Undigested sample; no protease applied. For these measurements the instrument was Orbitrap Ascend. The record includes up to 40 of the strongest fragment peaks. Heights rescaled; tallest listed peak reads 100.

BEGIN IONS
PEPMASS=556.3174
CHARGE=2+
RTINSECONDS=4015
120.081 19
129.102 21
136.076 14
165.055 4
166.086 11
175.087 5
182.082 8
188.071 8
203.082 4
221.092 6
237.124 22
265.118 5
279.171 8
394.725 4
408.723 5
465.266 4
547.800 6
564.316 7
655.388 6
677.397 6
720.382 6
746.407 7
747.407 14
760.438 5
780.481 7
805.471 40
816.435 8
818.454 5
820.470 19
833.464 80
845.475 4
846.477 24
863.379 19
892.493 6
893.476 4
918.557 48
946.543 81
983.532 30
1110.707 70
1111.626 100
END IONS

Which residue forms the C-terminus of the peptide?
F, that is, phenylalanine.

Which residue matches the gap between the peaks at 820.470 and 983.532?
The interval measures 163.062 and matches tyrosine (Y), residue mass 163.063.

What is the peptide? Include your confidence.
#1 KYSRNALLF 99%

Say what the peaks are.
120.081: imm F | 136.076: imm Y | 166.086: y1 | 279.171: y2 | 408.723: b7-NH3 2+ | 465.266: b8-NH3 2+ | 547.800: precursor-NH3 2+ | 720.382: b6 | 805.471: a7 | 816.435: b7-NH3 | 820.470: y7 | 833.464: b7 | 918.557: a8 | 946.543: b8 | 983.532: y8 | 1111.626: precursor

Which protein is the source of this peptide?
GATOR1 complex protein NPRL2 (NPRL2, Q8WTW4), residues 75 to 83.